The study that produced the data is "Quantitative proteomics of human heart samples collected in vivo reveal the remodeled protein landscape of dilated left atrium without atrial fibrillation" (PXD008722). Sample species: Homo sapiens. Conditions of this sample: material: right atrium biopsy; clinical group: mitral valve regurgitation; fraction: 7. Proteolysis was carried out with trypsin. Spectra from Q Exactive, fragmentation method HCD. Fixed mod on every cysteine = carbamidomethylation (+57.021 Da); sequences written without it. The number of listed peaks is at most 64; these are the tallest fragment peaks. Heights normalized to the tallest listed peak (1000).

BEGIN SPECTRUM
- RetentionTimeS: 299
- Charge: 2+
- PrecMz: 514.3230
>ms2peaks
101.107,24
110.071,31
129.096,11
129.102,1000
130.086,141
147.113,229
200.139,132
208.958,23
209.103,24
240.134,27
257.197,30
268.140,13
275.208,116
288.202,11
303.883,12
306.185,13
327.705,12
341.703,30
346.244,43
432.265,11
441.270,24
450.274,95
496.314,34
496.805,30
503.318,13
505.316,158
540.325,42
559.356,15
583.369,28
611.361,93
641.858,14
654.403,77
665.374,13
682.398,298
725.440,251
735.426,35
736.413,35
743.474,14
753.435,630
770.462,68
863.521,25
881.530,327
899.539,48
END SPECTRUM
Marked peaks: {"y1": 147.113, "y2": 275.208, "y3": 346.244, "y6": 559.356, "y8": 743.474, "b5": 540.325, "b6": 611.361, "b6++": 306.185, "b7": 682.398, "b7++": 341.703, "b8": 753.435, "b9": 881.530, "b9++": 441.270, "y1-H2O": 129.102, "y1-NH3": 130.086, "y2-H2O": 257.197, "b2-NH3": 268.140, "b7-NH3": 665.374, "b8-H2O": 735.426, "b8-NH3": 736.413, "b9-H2O": 863.521, "b9-H2O++": 432.265, "a6": 583.369, "a7": 654.403, "a8": 725.440, "precursor-H2O++": 505.316, "int(AK)": 200.139, "immonium K": 101.107}
Possible peptides:
1) QRALAAAAKK - 99%
Elemental formula: C44H82N16O12; Monoisotopic mass: 1026.6298 Da; Share of listed intensity explained: 89%; Bond coverage: 7 of 9; Source protein: Myosin-11 (MYH11, P35749); Location: 1611-1620; Taxon: Homo sapiens; Observed mass: 1026.631 Da; Order not fixed by the main ion series: Q1-R2, A3-L4